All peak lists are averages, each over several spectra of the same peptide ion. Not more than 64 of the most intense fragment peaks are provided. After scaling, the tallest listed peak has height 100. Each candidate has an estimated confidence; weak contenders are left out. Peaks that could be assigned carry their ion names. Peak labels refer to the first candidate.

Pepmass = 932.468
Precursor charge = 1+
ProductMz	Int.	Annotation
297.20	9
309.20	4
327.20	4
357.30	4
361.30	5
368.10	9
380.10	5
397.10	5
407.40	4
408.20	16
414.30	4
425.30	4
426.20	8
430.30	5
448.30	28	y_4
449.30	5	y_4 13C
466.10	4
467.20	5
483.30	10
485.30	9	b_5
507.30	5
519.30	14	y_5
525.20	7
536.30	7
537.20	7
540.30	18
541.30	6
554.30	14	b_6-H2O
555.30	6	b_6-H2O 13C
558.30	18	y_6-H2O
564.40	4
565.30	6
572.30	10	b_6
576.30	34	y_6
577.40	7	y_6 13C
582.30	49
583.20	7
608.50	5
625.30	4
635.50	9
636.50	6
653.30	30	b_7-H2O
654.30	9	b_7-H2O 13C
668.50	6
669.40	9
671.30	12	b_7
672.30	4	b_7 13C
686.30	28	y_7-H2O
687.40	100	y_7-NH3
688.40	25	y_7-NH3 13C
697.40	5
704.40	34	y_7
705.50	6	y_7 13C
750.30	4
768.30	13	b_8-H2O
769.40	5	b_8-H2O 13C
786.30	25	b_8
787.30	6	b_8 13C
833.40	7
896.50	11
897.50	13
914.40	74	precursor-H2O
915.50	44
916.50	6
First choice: VEQGASVDK (firm, 99%)
Elemental formula: C38H65N11O16 | Calculated monoisotopic mass: 931.4611 Da | Explained intensity: 59% | Bonds covered: 7 of 8 | Source protein: Ovomucoid (P01005) | Position in protein: 137-145 | Organism: Gallus gallus | Order not shown by the fragments: V1-E2

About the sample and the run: This sample is of Gallus gallus origin. The method of fragmentation was CID. Fragment m/z values are accurate only to about 0.5.